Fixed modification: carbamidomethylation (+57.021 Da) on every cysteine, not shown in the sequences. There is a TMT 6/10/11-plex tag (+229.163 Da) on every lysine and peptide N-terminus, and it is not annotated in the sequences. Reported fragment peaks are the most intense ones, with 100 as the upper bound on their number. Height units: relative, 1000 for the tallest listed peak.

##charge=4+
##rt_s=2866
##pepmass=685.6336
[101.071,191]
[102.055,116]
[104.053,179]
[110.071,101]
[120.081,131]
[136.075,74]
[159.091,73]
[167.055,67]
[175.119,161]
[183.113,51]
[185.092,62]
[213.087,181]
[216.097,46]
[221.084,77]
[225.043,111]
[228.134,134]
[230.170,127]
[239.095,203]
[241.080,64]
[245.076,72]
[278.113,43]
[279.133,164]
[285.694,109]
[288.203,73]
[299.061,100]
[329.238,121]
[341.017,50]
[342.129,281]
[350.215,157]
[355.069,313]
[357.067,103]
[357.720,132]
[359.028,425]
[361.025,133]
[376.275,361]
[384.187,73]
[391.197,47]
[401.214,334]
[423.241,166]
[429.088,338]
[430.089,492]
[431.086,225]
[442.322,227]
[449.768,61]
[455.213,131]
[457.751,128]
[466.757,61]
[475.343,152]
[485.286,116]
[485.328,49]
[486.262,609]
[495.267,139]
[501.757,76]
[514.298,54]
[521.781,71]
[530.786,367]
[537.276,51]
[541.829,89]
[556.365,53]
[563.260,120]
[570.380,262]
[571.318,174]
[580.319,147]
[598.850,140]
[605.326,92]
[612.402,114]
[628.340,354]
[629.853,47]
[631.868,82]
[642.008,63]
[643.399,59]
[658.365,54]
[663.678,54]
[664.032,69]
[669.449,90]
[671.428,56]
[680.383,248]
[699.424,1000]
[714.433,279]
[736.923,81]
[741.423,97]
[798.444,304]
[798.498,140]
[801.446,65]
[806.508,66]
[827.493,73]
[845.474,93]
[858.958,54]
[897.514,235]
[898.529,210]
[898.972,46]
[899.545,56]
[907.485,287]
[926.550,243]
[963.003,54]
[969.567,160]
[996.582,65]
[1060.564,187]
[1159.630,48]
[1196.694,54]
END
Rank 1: VIQEVQPDELYNLAAQSHVK
How sure: very high
PTMs: only the fixed ones; Elemental formula: C117[13C]8H201N29[15N]2O37; Calculated mass: 2738.5009 Da; Intensity explained: 37%; Bonds covered: 18 of 19; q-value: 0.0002; Source protein: GDP-mannose 4,6-dehydratase (gmd, A0ABX6NAJ8); Organism: Oceanidesulfovibrio marinus
Annotation:
376.275,y1+ +K
475.343,y2+ +V
612.402,y3+ +H
827.493,y5+ +QS
898.529,y6+ +A
449.768,y6++
969.567,y7+ +A
485.286,y7++
541.829,y8++ +L
1196.694,y9+ +N
598.850,y9++
680.383,y10++ +Y
736.923,y11++ +L
801.446,y12++ +E
858.958,y13++ +D
907.485,y14++ +P
605.326,y14+++
329.238,b1+ +V
442.322,b2+ +I
570.380,b3+ +Q
699.424,b4+ +E
798.498,b5+ +V
926.550,b6+ +Q
898.972,y14-NH3++
963.003,y15-NH3++
671.428,a4+
342.129,internal PDE
391.197,internal LYN
455.213,internal PDEL
101.071,imm(Q)
102.055,imm(E)
110.071,imm(H)
136.075,imm(Y)
230.170,whole tag
Apparently also in the isolation window: AALTGAMSGAVVGLGGIPER, charge 3, m/z 686.05; its peaks: y1+ 175.119, y3+ 401.214, b3+ 485.328, y4+ 514.298, y5+ 571.318, y6+ 628.340, b5+ 643.399, b6+ 714.433, y7+ 741.423, y8+ 798.444, b7+ 845.474, y9+ 897.514, y10+ 996.582, b10+ 1060.564, b11+ 1159.630

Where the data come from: Sample from Oceanidesulfovibrio marinus. Experimental condition: run type: fraction series; strain: CS1; material: cells. Proteolysis was carried out with trypsin. Spectra were recorded on Q Exactive Plus using HCD fragmentation.